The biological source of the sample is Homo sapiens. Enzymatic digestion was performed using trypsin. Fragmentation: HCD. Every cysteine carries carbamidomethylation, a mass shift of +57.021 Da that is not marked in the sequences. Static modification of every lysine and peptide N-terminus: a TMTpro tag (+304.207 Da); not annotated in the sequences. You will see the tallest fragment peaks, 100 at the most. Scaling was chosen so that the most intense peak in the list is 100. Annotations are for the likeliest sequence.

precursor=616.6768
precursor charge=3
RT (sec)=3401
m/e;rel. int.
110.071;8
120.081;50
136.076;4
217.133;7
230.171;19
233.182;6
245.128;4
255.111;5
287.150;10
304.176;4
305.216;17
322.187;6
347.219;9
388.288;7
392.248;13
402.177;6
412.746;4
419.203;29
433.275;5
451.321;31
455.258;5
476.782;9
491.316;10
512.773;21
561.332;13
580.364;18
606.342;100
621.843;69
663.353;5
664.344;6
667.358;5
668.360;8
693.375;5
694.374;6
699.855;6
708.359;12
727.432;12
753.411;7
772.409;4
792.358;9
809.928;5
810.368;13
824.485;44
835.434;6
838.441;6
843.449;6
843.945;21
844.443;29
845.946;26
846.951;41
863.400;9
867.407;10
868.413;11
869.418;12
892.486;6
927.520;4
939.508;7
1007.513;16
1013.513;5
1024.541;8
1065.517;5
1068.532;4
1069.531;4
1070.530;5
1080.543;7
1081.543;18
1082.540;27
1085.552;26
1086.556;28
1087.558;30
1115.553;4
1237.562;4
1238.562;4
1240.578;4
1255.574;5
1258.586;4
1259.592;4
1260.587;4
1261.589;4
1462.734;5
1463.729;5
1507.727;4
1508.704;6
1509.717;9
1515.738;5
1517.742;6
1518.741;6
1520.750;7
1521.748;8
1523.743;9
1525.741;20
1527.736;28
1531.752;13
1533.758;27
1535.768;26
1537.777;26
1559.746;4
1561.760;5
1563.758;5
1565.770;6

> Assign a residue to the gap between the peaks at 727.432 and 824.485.
The difference is 97.053, which corresponds to proline (P), residue mass 97.053.

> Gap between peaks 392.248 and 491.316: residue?
Delta = 99.068; match: valine (V) (residue mass 99.068).

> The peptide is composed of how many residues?
10 amino acid residues.

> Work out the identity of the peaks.
| m/z | ion |
|---|---|
| 606.342 | b3+ |
| 621.843 | y7++ |
| 120.081 | imm(F) |
| 824.485 | y4+ |
| 451.321 | y1+ |
| 419.203 | int. DFR |
| 512.773 | b6++ |
| 580.364 | y2+ |
| 305.216 | cleaved tag |
| 1007.513 | b6-NH3+ |
| 392.248 | b1+ |
| 727.432 | y3+ |
| 491.316 | b2+ |
| 1024.541 | b6+ |
| 939.508 | y5+ |
| 753.411 | b4+ |
| 892.486 | b5-NH3+ |
| 455.258 | b5++ |
| 412.746 | y4++ |

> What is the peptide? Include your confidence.
- SVDFRDPFEK (99%)

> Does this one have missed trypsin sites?
The missed-cleavage count is 1, with no cut after R5.

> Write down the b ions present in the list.
b1, b2, b3, b4, b5 and b6.

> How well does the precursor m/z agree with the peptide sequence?
Calculated m/z 616.6764 implies an error of +0.6 ppm.